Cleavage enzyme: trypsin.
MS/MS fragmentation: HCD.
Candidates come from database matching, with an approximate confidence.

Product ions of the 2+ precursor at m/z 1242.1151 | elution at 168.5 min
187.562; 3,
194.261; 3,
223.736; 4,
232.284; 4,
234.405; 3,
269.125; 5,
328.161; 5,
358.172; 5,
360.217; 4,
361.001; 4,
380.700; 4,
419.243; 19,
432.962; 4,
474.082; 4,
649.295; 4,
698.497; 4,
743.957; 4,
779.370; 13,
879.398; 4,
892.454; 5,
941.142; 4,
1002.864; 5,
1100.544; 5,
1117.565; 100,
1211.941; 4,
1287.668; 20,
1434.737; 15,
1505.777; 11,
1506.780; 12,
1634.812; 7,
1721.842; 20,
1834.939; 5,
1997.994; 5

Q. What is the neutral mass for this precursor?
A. Computed: 2482.216 Da. Method: (m/z − 1.00728) × 2.

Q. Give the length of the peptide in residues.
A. It contains 23 residues.

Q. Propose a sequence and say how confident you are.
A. GTQAQYISEAFGIPQISTGDMLR, probability 0.99

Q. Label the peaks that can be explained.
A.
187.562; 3 unassigned,
194.261; 3 unassigned,
223.736; 4 unassigned,
232.284; 4 unassigned,
234.405; 3 unassigned,
269.125; 5 b3-18,
328.161; 5 internal QAQ,
358.172; 5 b4,
360.217; 4 unassigned,
361.001; 4 unassigned,
380.700; 4 unassigned,
419.243; 19 y3,
432.962; 4 unassigned,
474.082; 4 unassigned,
649.295; 4 b6,
698.497; 4 unassigned,
743.957; 4 unassigned,
779.370; 13 y7,
879.398; 4 unassigned,
892.454; 5 y8,
941.142; 4 unassigned,
1002.864; 5 unassigned,
1100.544; 5 y10-17,
1117.565; 100 y10,
1211.941; 4 unassigned,
1287.668; 20 y12,
1434.737; 15 y13,
1505.777; 11 y14,
1506.780; 12 y14 iso1,
1634.812; 7 y15,
1721.842; 20 y16,
1834.939; 5 y17,
1997.994; 5 y18

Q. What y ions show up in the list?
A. y3, y7, y8, y10, y12, y13, y14, y15, y16, y17 and y18.